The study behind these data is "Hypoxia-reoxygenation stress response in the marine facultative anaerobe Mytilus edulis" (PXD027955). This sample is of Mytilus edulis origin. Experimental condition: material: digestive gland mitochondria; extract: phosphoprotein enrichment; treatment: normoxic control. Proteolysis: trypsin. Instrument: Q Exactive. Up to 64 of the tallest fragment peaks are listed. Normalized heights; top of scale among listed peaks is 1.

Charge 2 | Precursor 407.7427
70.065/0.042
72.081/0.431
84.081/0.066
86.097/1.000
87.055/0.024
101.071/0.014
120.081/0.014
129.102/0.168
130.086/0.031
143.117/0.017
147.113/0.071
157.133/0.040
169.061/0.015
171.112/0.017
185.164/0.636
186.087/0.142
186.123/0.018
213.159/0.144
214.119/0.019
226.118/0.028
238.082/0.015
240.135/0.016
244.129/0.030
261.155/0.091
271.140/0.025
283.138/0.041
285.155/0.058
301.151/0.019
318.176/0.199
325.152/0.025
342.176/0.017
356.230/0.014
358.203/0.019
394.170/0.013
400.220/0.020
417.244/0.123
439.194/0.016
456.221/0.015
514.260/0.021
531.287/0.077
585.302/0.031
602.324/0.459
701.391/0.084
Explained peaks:
m/z 72.081: imm(V)
m/z 84.081: imm(K-NH3)
m/z 86.097: imm(L/I)
m/z 87.055: imm(N)
m/z 129.102: y1-H2O
m/z 130.086: y1-NH3
m/z 143.117: VA-CO internal
m/z 147.113: y1
m/z 171.112: VA internal
m/z 185.164: a2
m/z 186.087: AN internal
m/z 186.123: NV-CO internal
m/z 213.159: b2
m/z 214.119: NV internal
m/z 244.129: y2-NH3
m/z 261.155: y2
m/z 271.140: NVG internal
m/z 285.155: VAN internal
m/z 301.151: y3-NH3
m/z 318.176: y3
m/z 342.176: ANVG internal
m/z 400.220: y4-NH3
m/z 417.244: y4
m/z 514.260: y5-NH3
m/z 531.287: y5
m/z 585.302: y6-NH3
m/z 602.324: y6
m/z 701.391: y7
Call: LVANVGNK - 99%
Mods: none
Share of listed intensity explained: 93%
Bonds covered: 7 of 7
Measured neutral mass: 813.471 Da
Residues whose order the peaks leave open: none